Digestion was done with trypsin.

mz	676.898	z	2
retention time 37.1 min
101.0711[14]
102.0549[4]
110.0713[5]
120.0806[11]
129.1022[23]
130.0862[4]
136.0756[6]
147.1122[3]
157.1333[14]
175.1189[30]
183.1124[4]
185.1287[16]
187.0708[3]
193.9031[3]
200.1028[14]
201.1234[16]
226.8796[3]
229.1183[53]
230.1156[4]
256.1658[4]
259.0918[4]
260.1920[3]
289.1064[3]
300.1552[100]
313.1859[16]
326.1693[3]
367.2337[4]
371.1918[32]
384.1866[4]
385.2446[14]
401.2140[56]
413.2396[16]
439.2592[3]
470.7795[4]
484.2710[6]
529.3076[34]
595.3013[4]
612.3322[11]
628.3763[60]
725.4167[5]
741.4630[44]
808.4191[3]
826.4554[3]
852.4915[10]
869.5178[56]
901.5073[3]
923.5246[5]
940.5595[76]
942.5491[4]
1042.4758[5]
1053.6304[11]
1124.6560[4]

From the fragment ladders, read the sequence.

The neutral mass is 1351.781 Da for the 2+ precursor at m/z 676.898.

Reading the y ions from the C-terminus, with water plus a proton (19.018) as the start:
y1 175.1189: +156.1011 = R
y3 401.2140: +226.0951 = possibly E + P
y4 529.3076: +128.0936 = K
y5 628.3763: +99.0687 = V
y6 741.4630: +113.0867 = L/I
y7 869.5178: +128.0548 = Q
y8 940.5595: +71.0417 = A
y9 1053.6304: +113.0709 = L/I
Gap between the last y ion and the whole peptide (MH+): 299.16 = possibly L/I + W

b series (read from the N-terminus; start 1.007, a proton):
b2 229.1183: +228.1110 = possibly D + L/I, or E + V, or M + P
b3 300.1552: +71.0369 = A
b4 413.2396: +113.0844 = L/I
b5 484.2710: +71.0314 = A
b6 612.3322: +128.0612 = Q
b7 725.4167: +113.0845 = L/I

The steps fix <gap 228.1110>ALAQLVK<gap 226.0951>R, where a mass stands for residues that they leave open. I and L are not distinguished.

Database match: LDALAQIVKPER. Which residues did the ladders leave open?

228.1110 Da is LD, whose residues add up to 228.111.
226.0951 Da is PE, whose residues add up to 226.095.
Whole peptide: calculated 1351.782 Da, measured 1351.781.

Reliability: 0.99
Peak labels: 101.0711: imm Q; 102.0549: imm E; 157.1333: int(AL-CO); 175.1189: y1; 185.1287: int(AL); 187.0708: int(DA); 200.1028: int(AQ); 201.1234: a2; 229.1183: b2; 256.1658: int(ALA); 300.1552: b3; 313.1859: int(LAQ); 371.1918: int(DALA); 384.1866: y3-NH3; 385.2446: a4; 401.2140: y3; 413.2396: b4; 470.7795: y8^2+; 484.2710: b5; 529.3076: y4; 595.3013: b6-NH3; 612.3322: b6; 628.3763: y5; 725.4167: b7; 741.4630: y6; 852.4915: y7-NH3; 869.5178: y7; 923.5246: y8-NH3; 940.5595: y8; 1053.6304: y9